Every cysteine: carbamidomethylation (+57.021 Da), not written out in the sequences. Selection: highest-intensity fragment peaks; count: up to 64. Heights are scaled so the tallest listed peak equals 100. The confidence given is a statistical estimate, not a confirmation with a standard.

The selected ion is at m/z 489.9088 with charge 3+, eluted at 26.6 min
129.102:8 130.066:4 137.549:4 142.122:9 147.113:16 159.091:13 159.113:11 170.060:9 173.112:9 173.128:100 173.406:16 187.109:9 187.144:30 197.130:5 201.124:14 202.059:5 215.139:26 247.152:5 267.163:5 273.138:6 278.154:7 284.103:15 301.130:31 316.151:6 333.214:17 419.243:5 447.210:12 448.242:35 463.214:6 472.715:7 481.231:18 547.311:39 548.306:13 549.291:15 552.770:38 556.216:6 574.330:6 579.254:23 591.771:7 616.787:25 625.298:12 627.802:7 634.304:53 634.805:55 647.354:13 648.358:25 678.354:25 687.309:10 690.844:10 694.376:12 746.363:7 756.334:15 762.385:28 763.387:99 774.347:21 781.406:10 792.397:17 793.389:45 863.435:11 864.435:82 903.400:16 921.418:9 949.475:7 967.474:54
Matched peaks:
147.11	y1 +K
333.21	y3 +SV
448.24	y4 +D
547.31	y5 +V
694.38	y6 +F
781.41	y7 +S
967.47	y9 +GQ(+0.98)
552.77	y10^2+ +H
634.30	y11^2+ +Y
690.84	y12^2+ +I
201.12	b2 +SI
687.31	b6
774.35	b7 +S
921.42	b8 +F
129.10	y1-H2O
763.39	y7-H2O
447.21	y8-NH3^2+
949.48	y9-H2O
625.30	y11-H2O^2+
756.33	b7-H2O
903.40	b8-H2O
173.13	a2
159.11	internal SV-CO
187.11	internal SV
301.13	internal YH
634.81	y11^2+ isotope
Match: SIYHGQ(+0.98)SFVDSVK, probability 0.98
Theoretical neutral mass: 1466.7042 Da; Error: +0.3 ppm; Intensity explained: 56%; Backbone bonds with an ion: 10 of 12; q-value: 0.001; Residues the ladder does not order: G5-Q6, S11-V12

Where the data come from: The sample is from Ferrimicrobium acidiphilum DSM 19497. Sample conditions: strain: DSM 19497; material: cells. Protease used: trypsin. Spectra from Orbitrap Fusion, fragmentation method HCD.